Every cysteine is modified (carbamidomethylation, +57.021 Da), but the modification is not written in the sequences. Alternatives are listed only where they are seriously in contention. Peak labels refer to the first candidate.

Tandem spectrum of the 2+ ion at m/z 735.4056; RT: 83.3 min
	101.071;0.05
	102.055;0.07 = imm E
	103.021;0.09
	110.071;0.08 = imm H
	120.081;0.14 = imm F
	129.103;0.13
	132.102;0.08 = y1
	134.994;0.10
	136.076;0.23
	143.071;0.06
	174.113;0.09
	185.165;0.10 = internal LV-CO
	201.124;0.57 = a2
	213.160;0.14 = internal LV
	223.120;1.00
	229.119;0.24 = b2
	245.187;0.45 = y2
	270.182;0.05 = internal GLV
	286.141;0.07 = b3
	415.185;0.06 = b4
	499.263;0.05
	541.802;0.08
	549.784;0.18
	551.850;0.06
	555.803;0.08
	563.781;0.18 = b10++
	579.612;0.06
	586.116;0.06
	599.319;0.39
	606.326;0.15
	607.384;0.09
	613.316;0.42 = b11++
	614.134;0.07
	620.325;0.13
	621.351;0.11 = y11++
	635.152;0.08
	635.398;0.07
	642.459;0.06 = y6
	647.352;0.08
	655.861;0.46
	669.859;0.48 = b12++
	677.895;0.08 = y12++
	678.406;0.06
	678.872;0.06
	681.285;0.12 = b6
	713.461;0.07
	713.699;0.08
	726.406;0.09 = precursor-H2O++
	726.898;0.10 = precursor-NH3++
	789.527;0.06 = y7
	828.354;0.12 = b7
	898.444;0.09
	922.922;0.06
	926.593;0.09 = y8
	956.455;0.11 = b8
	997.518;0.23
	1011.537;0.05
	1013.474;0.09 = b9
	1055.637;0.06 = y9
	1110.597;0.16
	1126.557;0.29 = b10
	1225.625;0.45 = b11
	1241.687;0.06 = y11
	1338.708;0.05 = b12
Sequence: DLGEEHFKGLVLI
Certainty: 0.99
Alternative assignments: none
Elemental formula: C68H108N16O20; Theoretical neutral mass: 1468.7926 Da; Explained intensity: 52%; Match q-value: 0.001; From protein: Albumin (ALB, P02769); Location: 37-49; Observed mass: 1468.797 Da

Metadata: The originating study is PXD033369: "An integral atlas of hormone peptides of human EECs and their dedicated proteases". Sample origin: Homo sapiens. The experiment did not involve protease digestion of the sample. Which instrument? Orbitrap Exploris 480.